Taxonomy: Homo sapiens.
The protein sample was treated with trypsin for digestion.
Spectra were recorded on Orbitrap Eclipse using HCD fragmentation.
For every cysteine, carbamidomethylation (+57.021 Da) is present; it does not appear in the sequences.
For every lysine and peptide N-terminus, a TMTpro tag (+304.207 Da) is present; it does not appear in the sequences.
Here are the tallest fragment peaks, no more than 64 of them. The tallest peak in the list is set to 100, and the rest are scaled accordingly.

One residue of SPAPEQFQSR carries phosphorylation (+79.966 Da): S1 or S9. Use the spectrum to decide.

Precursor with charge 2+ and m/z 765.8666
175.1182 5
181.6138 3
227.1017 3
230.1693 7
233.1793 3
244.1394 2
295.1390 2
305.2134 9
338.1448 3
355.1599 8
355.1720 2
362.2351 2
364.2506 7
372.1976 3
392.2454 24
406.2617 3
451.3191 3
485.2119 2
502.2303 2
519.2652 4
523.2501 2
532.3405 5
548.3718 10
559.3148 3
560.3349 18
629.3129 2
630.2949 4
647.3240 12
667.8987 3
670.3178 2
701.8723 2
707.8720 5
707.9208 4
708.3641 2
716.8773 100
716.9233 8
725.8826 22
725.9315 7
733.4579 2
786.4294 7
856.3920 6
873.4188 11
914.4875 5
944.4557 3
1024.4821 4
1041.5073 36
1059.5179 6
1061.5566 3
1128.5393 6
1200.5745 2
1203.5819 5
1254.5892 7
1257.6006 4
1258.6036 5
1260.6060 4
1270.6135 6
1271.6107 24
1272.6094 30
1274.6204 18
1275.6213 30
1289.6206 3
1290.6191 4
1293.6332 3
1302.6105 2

Modified at S9: SPAPEQFQS[+79.9663]R. b1 at 392.2454, b3 at 560.3349 and b5 at 786.4294 can be explained by S9 but not by S1.

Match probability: 99%
Peaks accounted for: 175.1182: y1; 227.1017: internal-PE; 244.1394: y2-H3PO4; 305.2134: cleaved tag; 355.1599: internal-PEQ; 364.2506: a1; 372.1976: y3-H3PO4; 392.2454: b1; 502.2303: internal-PEQF; 519.2652: y4-H3PO4; 523.2501: internal-PAPEQ; 532.3405: a3; 560.3349: b3; 647.3240: y5-H3PO4; 670.3178: internal-PAPEQF; 716.8773: precursor-H3PO4++; 786.4294: b5; 873.4188: y7-H3PO4; 914.4875: b6; 944.4557: y8-H3PO4; 1041.5073: y9-H3PO4; 1061.5566: b7